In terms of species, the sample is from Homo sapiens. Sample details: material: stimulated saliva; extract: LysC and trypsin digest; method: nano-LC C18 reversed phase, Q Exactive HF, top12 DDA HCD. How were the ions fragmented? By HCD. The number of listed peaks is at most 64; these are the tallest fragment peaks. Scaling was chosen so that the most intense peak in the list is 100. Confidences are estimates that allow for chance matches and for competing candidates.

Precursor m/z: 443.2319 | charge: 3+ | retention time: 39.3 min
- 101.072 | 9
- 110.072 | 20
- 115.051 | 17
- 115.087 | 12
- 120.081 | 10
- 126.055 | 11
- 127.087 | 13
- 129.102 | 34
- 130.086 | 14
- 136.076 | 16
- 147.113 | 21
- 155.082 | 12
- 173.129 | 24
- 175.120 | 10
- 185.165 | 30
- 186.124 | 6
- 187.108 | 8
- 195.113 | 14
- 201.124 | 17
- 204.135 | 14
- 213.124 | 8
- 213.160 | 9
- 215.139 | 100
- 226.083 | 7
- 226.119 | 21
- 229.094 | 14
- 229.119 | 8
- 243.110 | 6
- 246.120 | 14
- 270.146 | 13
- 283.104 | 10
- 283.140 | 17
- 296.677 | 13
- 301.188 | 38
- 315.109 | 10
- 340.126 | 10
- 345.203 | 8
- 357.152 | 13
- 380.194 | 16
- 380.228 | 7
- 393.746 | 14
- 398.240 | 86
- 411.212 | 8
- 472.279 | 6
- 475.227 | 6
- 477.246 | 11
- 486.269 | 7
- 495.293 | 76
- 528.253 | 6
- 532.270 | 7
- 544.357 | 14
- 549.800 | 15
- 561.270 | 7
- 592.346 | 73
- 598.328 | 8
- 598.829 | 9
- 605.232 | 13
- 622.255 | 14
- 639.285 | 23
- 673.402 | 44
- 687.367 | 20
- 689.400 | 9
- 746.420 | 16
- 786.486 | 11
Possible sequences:
* GGNQPQGPPPPPGK, 0.99
Molecular formula: C58H90N18O18; Theoretical neutral mass: 1326.6680 Da; Error: +4.4 ppm
Explained peaks: {"y4": 398.24, "y5": 495.29, "y6": 592.35, "y3": 301.19, "y1-H2O": 129.10, "b7": 639.29, "int QP": 226.12, "y1": 147.11, "int PQG": 283.14, "b2": 115.05, "int PQGP": 380.19, "y8": 746.42, "b3": 229.09, "y1-NH3": 130.09, "b7-NH3": 622.26, "int PP": 195.11, "y2": 204.14, "int GP-CO": 127.09, "b4": 357.15, "y6^2": 296.68, "int GP": 155.08, "int PQGPP": 477.25, "b4-NH3": 340.13, "Imm-Q": 101.07, "y7": 689.40, "y7^2": 345.20, "y2-NH3": 187.11, "y4-H2O": 380.23, "y10^2": 486.27, "y2-H2O": 186.12, "int NQ": 243.11}